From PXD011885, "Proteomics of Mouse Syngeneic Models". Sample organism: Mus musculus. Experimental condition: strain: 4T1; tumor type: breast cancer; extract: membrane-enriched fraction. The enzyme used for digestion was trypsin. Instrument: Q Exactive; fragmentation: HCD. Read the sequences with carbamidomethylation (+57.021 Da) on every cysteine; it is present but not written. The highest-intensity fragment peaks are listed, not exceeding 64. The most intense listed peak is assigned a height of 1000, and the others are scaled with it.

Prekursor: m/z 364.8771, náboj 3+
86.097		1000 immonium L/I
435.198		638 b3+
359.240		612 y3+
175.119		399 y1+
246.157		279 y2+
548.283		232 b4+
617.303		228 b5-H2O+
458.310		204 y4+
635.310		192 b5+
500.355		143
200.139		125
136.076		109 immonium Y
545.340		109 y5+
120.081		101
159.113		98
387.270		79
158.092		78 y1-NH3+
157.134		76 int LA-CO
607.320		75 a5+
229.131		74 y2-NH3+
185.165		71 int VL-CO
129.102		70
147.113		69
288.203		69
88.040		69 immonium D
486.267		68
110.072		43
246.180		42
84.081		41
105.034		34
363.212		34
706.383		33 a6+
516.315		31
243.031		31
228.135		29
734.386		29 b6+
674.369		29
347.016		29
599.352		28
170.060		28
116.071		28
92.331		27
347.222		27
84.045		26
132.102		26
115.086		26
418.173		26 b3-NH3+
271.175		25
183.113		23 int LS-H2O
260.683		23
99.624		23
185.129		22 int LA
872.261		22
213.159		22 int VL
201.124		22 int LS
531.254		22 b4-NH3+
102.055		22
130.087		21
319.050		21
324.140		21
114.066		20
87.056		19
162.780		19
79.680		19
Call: RYDLSVLAR - 99%
PTMs: none; Theoretical neutral mass: 1091.6087 Da; Mass error: +0.7 ppm; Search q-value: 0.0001; Source protein: Cation-independent mannose-6-phosphate receptor (Igf2r, Q07113); Position in protein: 478-486